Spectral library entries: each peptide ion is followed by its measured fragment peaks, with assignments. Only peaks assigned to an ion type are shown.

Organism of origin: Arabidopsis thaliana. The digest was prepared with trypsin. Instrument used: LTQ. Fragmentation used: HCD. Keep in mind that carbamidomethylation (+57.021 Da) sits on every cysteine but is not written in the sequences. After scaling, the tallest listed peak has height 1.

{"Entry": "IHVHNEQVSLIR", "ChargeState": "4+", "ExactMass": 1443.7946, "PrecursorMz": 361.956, "data": {"175.12": [1.00, "y1"], "288.20": [0.76, "y2"], "401.29": [0.69, "y3"], "429.71": [0.54, "b7 2+"], "110.07": [0.51, "Imm-H"], "488.32": [0.44, "y4"], "365.68": [0.36, "b6 2+"], "101.07": [0.28, "Imm-Q"], "251.15": [0.26, "b2"], "102.06": [0.18, "Imm-E"], "271.18": [0.16, "y2-NH3"], "158.09": [0.16, "y1-NH3"], "730.36": [0.13, "b6"]}}
Conf.: 99%

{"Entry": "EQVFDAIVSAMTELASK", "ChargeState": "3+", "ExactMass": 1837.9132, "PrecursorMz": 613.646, "data": {"937.46": [1.00, "y9"], "779.39": [0.67, "y7"], "690.31": [0.62, "b6"], "648.35": [0.61, "y6"], "240.10": [0.50, "b2-H2O"], "339.16": [0.48, "b3-H2O"], "850.43": [0.41, "y8"], "803.39": [0.38, "b7"], "120.08": [0.35, "Imm-F"], "234.14": [0.35, "y2"], "305.18": [0.33, "y3"], "418.26": [0.33, "y4"], "601.26": [0.32, "b5-H2O"], "672.29": [0.31, "b6-H2O"], "129.10": [0.29, "y1-H2O"], "1036.53": [0.28, "y10"], "547.31": [0.28, "y5"], "104.05": [0.25, "Imm-M"], "258.11": [0.25, "b2"], "334.14": [0.25, "internal-FDA"], "300.15": [0.19, "internal-DAI"], "486.24": [0.19, "b4-H2O"], "362.17": [0.18, "internal-VFD"], "147.11": [0.16, "y1"], "433.21": [0.15, "internal-VFDA"], "375.20": [0.15, "internal-QVF"]}}
Conf.: 99%

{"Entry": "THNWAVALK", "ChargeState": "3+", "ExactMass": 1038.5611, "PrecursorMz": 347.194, "data": {"147.11": [1.00, "y1"], "239.11": [0.67, "b2"], "129.10": [0.61, "y1-H2O"], "331.23": [0.56, "y3"], "430.30": [0.54, "y4"], "260.20": [0.50, "y2"], "130.09": [0.49, "y1-NH3"], "353.16": [0.34, "b3"], "110.07": [0.27, "Imm-H"], "539.24": [0.18, "b4"], "159.09": [0.17, "Imm-W"], "610.27": [0.13, "b5"], "511.24": [0.10, "a4"], "242.19": [0.09, "y2-H2O"], "335.15": [0.07, "b3-H2O"], "242.15": [0.07, "internal-AVA"], "261.61": [0.06, "b4-NH3 2+"], "221.10": [0.06, "b2-H2O"]}}
Conf.: 99%

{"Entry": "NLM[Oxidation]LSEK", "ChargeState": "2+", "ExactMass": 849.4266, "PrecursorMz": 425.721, "data": {"147.11": [1.00, "y1"], "200.14": [0.94, "a2"], "129.10": [0.88, "y1-H2O"], "130.09": [0.54, "y1-NH3"], "623.31": [0.44, "y5"], "476.27": [0.43, "y4"], "363.19": [0.32, "y3"], "102.06": [0.20, "Imm-E"], "228.13": [0.17, "b2"], "258.14": [0.16, "y2-H2O"], "104.05": [0.15, "Imm-M"], "311.17": [0.13, "b3-CH4SO"]}}
Conf.: 98%

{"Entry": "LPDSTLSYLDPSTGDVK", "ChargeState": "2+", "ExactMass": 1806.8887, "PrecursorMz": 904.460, "data": {"703.36": [1.00, "y7"], "1181.57": [0.34, "y11"], "496.24": [0.27, "b5-H2O"], "246.18": [0.22, "y2"], "514.25": [0.21, "b5"], "300.12": [0.21, "internal-PDS"], "818.39": [0.21, "y8"], "931.47": [0.17, "y9"], "147.11": [0.16, "y1"], "458.18": [0.16, "internal-PSTGD"], "1094.54": [0.15, "y10"], "326.17": [0.14, "b3"], "183.15": [0.13, "a2"], "1105.54": [0.13, "b10"], "1294.65": [0.13, "y12"], "486.26": [0.12, "a5"], "599.34": [0.11, "a6"], "413.20": [0.10, "b4"], "401.17": [0.10, "internal-PDST"], "129.10": [0.10, "y1-H2O"], "627.34": [0.09, "b6"], "282.11": [0.09, "internal-PDS-H2O"], "847.91": [0.08, "y16 2+"], "211.14": [0.08, "b2"], "418.23": [0.08, "y4"], "601.28": [0.08, "internal-PDSTLS"], "519.28": [0.07, "y5"]}}
Conf.: 90%